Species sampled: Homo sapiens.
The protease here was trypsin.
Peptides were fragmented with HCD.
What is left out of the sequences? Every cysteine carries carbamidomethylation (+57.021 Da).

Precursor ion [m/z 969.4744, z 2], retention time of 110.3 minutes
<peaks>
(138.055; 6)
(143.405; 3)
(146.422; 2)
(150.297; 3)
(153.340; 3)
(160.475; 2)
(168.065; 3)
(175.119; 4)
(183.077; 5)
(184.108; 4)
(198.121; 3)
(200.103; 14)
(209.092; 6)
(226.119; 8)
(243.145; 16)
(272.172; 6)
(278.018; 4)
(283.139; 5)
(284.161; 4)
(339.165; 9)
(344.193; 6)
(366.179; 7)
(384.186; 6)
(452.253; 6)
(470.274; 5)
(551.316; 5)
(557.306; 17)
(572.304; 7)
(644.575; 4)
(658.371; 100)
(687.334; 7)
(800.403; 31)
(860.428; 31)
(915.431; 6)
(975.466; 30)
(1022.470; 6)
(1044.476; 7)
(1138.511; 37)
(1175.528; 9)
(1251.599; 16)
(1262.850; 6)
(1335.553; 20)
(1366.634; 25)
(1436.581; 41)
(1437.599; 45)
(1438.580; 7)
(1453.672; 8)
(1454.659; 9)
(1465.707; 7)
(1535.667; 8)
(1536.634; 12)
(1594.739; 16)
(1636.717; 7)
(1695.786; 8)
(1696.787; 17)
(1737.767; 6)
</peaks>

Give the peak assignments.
[(175.119, "y1"), (658.371, "y5"), (860.428, "y7"), (975.466, "y8"), (1138.511, "y9"), (1251.599, "y10"), (1366.634, "y11"), (1465.707, "y12"), (1594.739, "y13"), (1695.786, "y14"), (243.145, "b2"), (344.193, "b3"), (572.304, "b5"), (687.334, "b6"), (226.119, "b2-17")]

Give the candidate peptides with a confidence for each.
- NKTEVDIYN(deam)SDPLICR, probability 0.90

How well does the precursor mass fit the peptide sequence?
Calculated m/z 969.4673 implies an error of +7.3 ppm.

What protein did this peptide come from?
Monoglyceride lipase (MGLL, Q99685), residues 187 to 202.

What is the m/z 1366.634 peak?
What appears at m/z 1366.634 is y11, namely the last 11 residues (DIYNSDPLICR), charge 1+.

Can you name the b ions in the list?
b2, b3, b5 and b6.